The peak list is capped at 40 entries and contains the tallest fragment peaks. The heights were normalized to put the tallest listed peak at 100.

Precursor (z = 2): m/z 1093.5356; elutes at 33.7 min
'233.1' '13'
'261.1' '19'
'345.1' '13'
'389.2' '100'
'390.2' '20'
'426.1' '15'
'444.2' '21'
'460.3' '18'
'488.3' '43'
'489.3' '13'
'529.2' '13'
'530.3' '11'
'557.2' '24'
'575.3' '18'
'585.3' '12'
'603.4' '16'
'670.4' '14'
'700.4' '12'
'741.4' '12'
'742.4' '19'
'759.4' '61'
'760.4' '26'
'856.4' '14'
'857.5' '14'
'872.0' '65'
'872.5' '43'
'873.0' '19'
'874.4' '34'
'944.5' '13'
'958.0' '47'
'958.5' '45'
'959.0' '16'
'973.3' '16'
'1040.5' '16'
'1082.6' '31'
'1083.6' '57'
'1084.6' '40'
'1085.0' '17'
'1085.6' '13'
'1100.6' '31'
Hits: {"VGDGDLSAEEIPEN(+0.98)EVSLRR": 0.85}
Mods: deamidation on N14
Theoretical neutral mass: 2185.0499 Da
Precursor mass error: +3.1 ppm
Cleavages seen: 7 of 19
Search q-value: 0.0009
Protein: Ribosomal RNA processing protein 1 homolog B (RRP1B, Q14684)
Residues: 239-258
Organism: Homo sapiens
Neutral mass: 2185.057 Da
Peaks accounted for:
mz,ion
426.1,b5-H2O
444.2,b5 or y3
529.2,a6
557.2,b6
741.4,y6-H2O
742.4,y6-NH3
759.4,y6
760.4,y6 isotope
856.4,y7-H2O
857.5,y7-NH3
872.0,y15²⁺
874.4,y7
958.0,y17²⁺
973.3,b10
1082.6,y9-H2O
1100.6,y9

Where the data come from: The sample was prepared from Homo sapiens. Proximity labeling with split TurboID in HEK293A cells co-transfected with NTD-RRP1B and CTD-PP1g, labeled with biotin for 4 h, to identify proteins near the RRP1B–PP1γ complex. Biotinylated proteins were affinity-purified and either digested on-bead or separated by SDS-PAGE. Streptavidin-agarose affinity purification of biotinylated proteins from one 15 cm dish; on-bead tryptic digestion; LC-MS/MS on LTQ Orbitrap with 45 or 60 min gradients; MaxQuant analysis. Experimental condition: strain: HEK293A; material: cells; genotype: co-transfected NTD-RRP1B and CTD-PP1g split TurboID; treatment: biotin labeling; time: 4 h biotin labeling; extract: streptavidin affinity purification, on-bead digestion. Protease for the digest: trypsin. Instrument = LTQ Orbitrap; fragmentation = HCD. Expect fragment mass errors of up to 0.5 m/z.